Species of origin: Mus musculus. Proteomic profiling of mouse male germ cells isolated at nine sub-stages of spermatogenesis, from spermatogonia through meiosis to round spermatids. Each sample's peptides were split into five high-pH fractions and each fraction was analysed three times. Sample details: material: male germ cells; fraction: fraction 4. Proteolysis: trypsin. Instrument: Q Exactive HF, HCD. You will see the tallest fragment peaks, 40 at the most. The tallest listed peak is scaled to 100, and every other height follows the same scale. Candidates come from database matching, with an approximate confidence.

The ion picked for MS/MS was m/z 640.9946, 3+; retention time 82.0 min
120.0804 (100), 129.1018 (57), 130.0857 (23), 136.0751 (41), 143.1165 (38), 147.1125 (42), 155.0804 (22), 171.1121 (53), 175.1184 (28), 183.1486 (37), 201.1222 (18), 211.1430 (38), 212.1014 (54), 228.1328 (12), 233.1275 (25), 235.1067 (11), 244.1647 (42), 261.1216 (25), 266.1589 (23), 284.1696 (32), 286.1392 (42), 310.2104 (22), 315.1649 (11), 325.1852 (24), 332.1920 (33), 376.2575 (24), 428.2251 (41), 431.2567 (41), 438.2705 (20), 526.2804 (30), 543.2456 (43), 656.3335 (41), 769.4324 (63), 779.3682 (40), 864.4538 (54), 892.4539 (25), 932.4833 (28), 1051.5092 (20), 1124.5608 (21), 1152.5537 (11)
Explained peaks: 147.1125 [y1]; 284.1696 [y2]; 428.2251 [y4]; 543.2456 [y5]; 656.3335 [y6]; 932.4833 [y8]; 171.1121 [b2]; 779.3682 [b7]; 892.4539 [b8]; 1152.5537 [b10]; 129.1018 [y1-18]; 130.0857 [y1-17]; 266.1589 [y2-18]; 143.1165 [a2]; 864.4538 [a8]; 183.1486 [int(LP-28)]; 211.1430 [int(LP)]; 212.1014 [int(PN)]; 228.1328 [int(NL)]; 233.1275 [int(PY-28)]; 261.1216 [int(PY)]; 286.1392 [int(IDG)]; 325.1852 [int(PNL)]; 120.0804 [immonium F]; 136.0751 [immonium Y]
Candidate sequences:
- LGLDFPNLPYLIDGSHK with a sodium ion in place of a proton (+21.982 Da); the site is not settled (90%)